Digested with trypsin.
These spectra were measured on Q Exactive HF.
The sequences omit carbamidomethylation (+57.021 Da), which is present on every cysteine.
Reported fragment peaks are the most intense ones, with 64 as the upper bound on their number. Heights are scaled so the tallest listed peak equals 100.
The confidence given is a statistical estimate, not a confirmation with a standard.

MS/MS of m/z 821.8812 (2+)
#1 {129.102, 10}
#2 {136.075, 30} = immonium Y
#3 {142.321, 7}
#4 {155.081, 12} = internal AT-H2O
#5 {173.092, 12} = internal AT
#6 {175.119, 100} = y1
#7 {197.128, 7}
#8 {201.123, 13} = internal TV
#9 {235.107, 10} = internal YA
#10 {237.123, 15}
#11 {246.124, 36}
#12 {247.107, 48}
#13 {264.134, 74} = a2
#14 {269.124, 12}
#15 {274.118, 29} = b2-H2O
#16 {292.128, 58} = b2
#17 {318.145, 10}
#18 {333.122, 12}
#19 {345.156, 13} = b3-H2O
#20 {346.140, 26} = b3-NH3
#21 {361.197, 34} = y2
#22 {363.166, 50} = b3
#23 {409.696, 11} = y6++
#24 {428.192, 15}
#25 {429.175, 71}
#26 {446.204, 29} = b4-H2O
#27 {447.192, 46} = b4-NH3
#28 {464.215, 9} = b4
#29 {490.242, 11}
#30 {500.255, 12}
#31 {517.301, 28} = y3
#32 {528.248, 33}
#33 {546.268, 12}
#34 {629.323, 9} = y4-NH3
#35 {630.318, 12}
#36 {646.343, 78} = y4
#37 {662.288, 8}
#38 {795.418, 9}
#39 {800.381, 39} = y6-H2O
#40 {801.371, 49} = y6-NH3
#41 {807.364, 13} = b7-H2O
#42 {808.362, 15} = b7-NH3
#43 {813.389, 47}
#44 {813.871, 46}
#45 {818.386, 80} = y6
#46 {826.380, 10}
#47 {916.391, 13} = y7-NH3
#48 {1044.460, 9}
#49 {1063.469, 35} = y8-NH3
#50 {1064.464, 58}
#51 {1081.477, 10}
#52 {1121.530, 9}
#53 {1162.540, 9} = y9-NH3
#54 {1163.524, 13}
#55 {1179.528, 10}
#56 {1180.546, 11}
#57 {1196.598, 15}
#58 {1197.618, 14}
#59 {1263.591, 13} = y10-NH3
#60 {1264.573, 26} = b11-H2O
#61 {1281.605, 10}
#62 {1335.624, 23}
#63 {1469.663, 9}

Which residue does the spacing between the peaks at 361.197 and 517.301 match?
For a gap of 156.104, the match is arginine (R), with residue mass 156.101.

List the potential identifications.
* QYATVFDGDERWR (confidence 0.99)

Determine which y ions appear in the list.
y1, y2, y3, y4 and y6.

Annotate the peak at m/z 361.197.
The annotation at m/z 361.197 is y2, which stands for the last 2 residues (WR), charge 1+.

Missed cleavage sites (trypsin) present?
Number missed: 1, directly after R11.